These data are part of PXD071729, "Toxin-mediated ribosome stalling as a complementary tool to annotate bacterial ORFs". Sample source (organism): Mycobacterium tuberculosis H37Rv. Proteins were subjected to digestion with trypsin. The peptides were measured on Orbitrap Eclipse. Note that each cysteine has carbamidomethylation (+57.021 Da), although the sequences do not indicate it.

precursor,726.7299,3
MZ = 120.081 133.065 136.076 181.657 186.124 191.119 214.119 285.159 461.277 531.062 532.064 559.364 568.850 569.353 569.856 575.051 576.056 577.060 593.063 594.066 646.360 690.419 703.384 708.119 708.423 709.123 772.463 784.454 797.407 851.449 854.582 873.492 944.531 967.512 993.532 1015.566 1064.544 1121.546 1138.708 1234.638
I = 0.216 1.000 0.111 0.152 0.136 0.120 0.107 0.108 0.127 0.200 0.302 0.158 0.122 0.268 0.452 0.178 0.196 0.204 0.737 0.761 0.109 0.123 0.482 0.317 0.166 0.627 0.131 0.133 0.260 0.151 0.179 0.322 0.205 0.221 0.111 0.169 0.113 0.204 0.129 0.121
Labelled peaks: 186.124 = y2-H2O, 461.277 = y5, 646.360 = y7, 703.384 = y8, 873.492 = y10, 944.531 = y11, 967.512 = b12, 1015.566 = y12
Putative peptide: GLPGLGGMLGGGPVAAGLGNAASVGK (prob. 0.90)
Matched intensity: 18%
Cleavages seen: 7 of 25
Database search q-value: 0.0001
Protein match: PPE family protein PPE26 (PPE26, Q79FK6)
Protein positions: 298-323
Protein's organism: Mycobacterium tuberculosis